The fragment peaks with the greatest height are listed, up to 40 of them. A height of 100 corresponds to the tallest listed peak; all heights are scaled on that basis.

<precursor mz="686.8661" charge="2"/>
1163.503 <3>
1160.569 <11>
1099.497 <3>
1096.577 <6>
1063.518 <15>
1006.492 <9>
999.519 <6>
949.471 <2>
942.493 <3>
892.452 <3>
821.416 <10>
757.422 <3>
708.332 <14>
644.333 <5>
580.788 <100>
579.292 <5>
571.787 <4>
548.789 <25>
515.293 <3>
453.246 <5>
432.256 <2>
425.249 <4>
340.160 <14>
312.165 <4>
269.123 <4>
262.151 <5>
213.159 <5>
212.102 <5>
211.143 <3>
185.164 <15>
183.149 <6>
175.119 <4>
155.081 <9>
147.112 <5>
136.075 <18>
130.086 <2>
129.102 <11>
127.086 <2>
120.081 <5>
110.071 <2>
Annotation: 580.788: y12++, 548.789: y12-CH4SO++, 185.164: a2, 1063.518: y11, 340.160: int. PGGGA, 708.332: y6, 1160.569: y12, 821.416: y7, 1006.492: y10, 155.081: int. PG, 1096.577: y12-CH4SO, 999.519: y11-CH4SO, 453.246: int. PGGGAI, 213.159: b2, 579.292: y5, 644.333: y6-CH4SO, 212.102: int. PGG, 262.151: y2, 571.787: y12-H2O++, 269.123: int. PGGG, 175.119: y1, 757.422: y7-CH4SO, 942.493: y10-CH4SO, 515.293: y5-CH4SO, 892.452: y8, 949.471: y9, 432.256: y4, 127.086: int. PG-CO
Candidates:
1) LVPGGGAIEM(+15.99)AVSR, confident
Mods: oxidation on M10
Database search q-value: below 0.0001
From protein: T-complex protein 1 subunit gamma (A0A7M6UMW5)
Position in protein: 410-423
Species: Nasonia vitripennis

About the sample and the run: The analysed material came from Nasonia vitripennis. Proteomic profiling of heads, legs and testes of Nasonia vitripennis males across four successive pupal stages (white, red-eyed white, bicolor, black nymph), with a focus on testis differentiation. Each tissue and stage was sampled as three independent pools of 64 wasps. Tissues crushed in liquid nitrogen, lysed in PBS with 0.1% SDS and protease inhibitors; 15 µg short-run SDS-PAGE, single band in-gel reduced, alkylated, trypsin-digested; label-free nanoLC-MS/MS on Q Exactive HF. Proteins were subjected to digestion with trypsin. The instrument in this experiment was Q Exactive HF.